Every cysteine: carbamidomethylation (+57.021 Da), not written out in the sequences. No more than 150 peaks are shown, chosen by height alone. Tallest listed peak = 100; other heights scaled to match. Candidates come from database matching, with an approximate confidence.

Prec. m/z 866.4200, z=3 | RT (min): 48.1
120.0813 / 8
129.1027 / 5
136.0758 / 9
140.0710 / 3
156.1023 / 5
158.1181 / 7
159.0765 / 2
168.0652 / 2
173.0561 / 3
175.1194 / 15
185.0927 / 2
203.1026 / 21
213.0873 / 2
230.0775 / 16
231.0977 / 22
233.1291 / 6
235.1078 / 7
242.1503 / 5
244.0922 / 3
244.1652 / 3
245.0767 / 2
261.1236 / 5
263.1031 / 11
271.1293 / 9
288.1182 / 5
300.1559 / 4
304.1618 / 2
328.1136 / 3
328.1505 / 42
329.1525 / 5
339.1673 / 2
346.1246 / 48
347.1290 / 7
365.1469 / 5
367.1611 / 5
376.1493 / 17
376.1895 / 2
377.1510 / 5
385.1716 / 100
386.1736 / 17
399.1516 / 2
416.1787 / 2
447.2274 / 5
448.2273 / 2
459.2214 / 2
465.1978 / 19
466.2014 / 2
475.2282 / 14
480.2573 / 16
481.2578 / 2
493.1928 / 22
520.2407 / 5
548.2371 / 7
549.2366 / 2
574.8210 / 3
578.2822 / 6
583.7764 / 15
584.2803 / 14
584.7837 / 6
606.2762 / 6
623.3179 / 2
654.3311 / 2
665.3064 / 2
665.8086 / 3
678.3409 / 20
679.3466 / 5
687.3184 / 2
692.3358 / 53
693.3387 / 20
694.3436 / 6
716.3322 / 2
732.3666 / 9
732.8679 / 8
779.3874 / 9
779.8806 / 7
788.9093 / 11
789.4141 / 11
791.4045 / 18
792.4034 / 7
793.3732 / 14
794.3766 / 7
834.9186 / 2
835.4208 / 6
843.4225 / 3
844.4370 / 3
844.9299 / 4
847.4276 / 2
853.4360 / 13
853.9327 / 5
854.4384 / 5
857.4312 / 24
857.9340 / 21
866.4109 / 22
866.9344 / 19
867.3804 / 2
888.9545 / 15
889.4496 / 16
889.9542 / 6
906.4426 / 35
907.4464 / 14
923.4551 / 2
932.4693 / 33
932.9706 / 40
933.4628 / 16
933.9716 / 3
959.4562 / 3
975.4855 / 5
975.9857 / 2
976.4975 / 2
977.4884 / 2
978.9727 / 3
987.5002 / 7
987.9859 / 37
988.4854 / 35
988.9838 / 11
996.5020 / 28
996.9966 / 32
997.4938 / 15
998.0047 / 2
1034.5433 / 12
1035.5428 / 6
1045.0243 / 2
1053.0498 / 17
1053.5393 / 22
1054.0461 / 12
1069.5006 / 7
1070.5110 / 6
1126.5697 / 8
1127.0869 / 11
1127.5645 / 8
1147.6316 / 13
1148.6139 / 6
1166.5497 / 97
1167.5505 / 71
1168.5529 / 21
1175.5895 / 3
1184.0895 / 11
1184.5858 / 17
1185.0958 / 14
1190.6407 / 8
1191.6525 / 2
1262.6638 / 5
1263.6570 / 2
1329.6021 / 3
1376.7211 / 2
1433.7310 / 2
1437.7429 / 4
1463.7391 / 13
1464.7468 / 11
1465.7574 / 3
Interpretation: TEDFIQSAEISNDLKIDSSTVER (99%)
Chemical formula: C109H177N29O44
Theoretical neutral mass: 2596.2504 Da
Matched intensity: 47%
Bond coverage: 18 of 22
Source protein: Ataxin-1 (ATXN1, P54253)
Taxon: Homo sapiens
Measured neutral mass: 2596.238 Da
Order not shown by the fragments: T1-E2, S18-V21
Peaks accounted for:
y(1)	175.1194
y(2)	304.1618
y(6)	678.3409
y(7)	793.3732
y(8)	906.4426
y(9)	1034.5433
y(10)	1147.6316
y(11)	1262.6638
y(12)	1376.7211
y(13)	1463.7391
y(13)^2+	732.3666
y(14)^2+	788.9093
y(15)^2+	853.4360
y(16)^2+	888.9545
y(17)^2+	932.4693
y(18)^2+	996.5020
y(19)^2+	1053.0498
y(20)^2+	1126.5697
y(21)^2+	1184.0895
b(2)	231.0977
b(3)	346.1246
b(4)	493.1928
b(5)	606.2762
y(11)-17^2+	623.3179
y(15)-18^2+	844.4370
y(15)-17^2+	844.9299
y(17)-18^2+	923.4551
y(18)-18^2+	987.5002
y(18)-17^2+	987.9859
y(21)-17^2+	1175.5895
b(2)-18	213.0873
b(3)-18	328.1136
b(6)-18	716.3322
a(2)	203.1026
a(4)	465.1978
a(5)	578.2822
SA internal	159.0765
ND internal	230.0775
DF-28 internal	235.1078
IQ internal	242.1503
ED internal	245.0767
DF internal	263.1031
SAE internal	288.1182
DFI internal	376.1895
QSAE internal	416.1787
Imm-F	120.0813
b(3) iso1	347.1290
a(4) iso1	466.2014
y(6) iso1	679.3466
y(13)^2+ iso1	732.8679
y(14)^2+ iso1	789.4141
y(7) iso1	794.3766
y(15)^2+ iso1	853.9327
y(15)^2+ iso2	854.4384
y(16)^2+ iso1	889.4496
y(16)^2+ iso2	889.9542
y(8) iso1	907.4464
y(17)^2+ iso1	932.9706
y(18)-17^2+ iso1	988.4854
y(18)-17^2+ iso2	988.9838
y(18)^2+ iso1	996.9966
y(18)^2+ iso2	997.4938
y(9) iso1	1035.5428
y(21)^2+ iso1	1184.5858
y(21)^2+ iso2	1185.0958
y(11) iso1	1263.6570
y(13) iso1	1464.7468
y(13) iso2	1465.7574

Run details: The analysed material came from Homo sapiens. Peptides were generated by digestion with trypsin. Fragmentation: HCD.